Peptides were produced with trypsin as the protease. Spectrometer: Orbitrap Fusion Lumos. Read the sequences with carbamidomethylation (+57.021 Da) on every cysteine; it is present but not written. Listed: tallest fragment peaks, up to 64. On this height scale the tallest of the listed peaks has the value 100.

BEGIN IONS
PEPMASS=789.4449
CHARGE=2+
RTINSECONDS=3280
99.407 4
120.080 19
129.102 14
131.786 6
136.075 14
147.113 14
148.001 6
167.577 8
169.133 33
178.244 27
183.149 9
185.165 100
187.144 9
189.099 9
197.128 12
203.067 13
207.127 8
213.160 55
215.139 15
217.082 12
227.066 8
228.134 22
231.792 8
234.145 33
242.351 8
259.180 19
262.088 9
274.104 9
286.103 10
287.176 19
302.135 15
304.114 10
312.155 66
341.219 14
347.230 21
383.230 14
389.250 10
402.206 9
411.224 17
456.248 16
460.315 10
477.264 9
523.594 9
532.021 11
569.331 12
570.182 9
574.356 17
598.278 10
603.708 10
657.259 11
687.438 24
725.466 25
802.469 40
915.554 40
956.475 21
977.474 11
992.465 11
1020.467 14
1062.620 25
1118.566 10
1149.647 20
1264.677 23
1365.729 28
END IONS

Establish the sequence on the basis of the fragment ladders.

Precursor m/z 789.4449, charge 2+, neutral mass 1576.875 Da.

y series read C-terminus first; origin at water plus a proton (19.018):
y1 147.113: +128.095 = K
y2 234.145: +87.032 = S
y3 347.230: +113.085 = L/I
y4 460.315: +113.085 = L/I
y5 574.356: +114.041 = N
y6 687.438: +113.082 = L/I
y7 802.469: +115.031 = D
y8 915.554: +113.085 = L/I
y9 1062.620: +147.066 = F
y10 1149.647: +87.027 = S
y11 1264.677: +115.030 = perhaps D
y12 1365.729: +101.052 = T
Interval from the last y ion to the full peptide (MH+): 212.15 = maybe L/I + V; order not shown

b series, N-terminal end first, starting from the mass of a proton (1.007):
b2 213.160: +212.153 = maybe L/I + V; order not shown
b 1118.566: +905.406 = an open gap

Partial sequence: <212.153>T<115.030>SFLDLNLLSK. Any L could be I.

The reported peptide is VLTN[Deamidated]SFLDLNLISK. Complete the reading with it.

The gap of 212.153 is VL, calculated 212.152.
The gap of 115.030 is N[Deamidated], calculated 115.027.
Whole peptide: calculated 1576.871 Da, measured 1576.875.

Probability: 99%
Fragment matches:
* 147.113 = y1 +K
* 234.145 = y2 +S
* 347.230 = y3 +I
* 460.315 = y4 +L
* 574.356 = y5 +N
* 687.438 = y6 +L
* 802.469 = y7 +D
* 915.554 = y8 +L
* 1062.620 = y9 +F
* 1149.647 = y10 +S
* 1264.677 = y11 +N[Deamidated]
* 1365.729 = y12 +T
* 213.160 = b2 +VL
* 1118.566 = b10
* 129.102 = y1-H2O
* 411.224 = b4-H2O
* 185.165 = a2
* 187.144 = int. LT-CO
* 197.128 = int. LT-H2O
* 203.067 = int. N[Deamidated]S
* 215.139 = int. LT
* 217.082 = int. TN[Deamidated]
* 228.134 = int. LN
* 286.103 = int. TN[Deamidated]S-H2O
* 304.114 = int. TN[Deamidated]S
* 341.219 = int. LNL
* 456.248 = int. LDLN
* 120.080 = immonium F